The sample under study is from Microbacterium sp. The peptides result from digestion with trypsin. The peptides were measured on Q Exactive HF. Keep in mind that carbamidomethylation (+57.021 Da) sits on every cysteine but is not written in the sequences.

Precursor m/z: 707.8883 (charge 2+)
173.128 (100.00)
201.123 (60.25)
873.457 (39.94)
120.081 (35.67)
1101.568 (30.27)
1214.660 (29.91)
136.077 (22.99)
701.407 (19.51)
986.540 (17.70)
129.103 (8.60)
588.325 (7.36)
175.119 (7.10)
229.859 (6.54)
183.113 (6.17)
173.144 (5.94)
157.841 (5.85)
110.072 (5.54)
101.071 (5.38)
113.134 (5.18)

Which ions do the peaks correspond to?
y1 = 175.119 | y5 = 588.325 | y6 = 701.407 | y8 = 873.457 | y9 = 986.540 | y10 = 1101.568 | y11 = 1214.660 | b2 = 201.123 | b2-18 = 183.113 | a2 = 173.128

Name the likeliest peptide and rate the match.
TVLDLGDLGLGWR, firm, 99%

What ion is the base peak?
The peak at m/z 173.128 belongs to a2, i.e. the first 2 residues (TV), charge 1+, minus CO.

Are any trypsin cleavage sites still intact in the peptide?
No, none.